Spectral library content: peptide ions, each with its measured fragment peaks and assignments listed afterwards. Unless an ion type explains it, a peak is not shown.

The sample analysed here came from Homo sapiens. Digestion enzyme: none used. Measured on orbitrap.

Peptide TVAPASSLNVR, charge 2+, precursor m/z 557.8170
86.097 Th / 8 <L/I immonium>
141.103 Th / 10 <internal-AP-CO>
169.097 Th / 13 <internal-AP>
173.129 Th / 33 <a2>
175.119 Th / 5 <y1>
183.113 Th / 3 <b2-H2O>
201.123 Th / 41 <b2>
240.133 Th / 2 <internal-APA>
272.161 Th / 6 <b3>
388.229 Th / 2 <y3>
501.311 Th / 2 <y4>
588.348 Th / 6 <y5>
675.377 Th / 24 <y6>
746.416 Th / 22 <y7>
825.456 Th / 8 <y8-H2O>
826.442 Th / 1 <y8-NH3>
843.469 Th / 100 <y8>
914.506 Th / 35 <y9>
Estimated confidence: 99%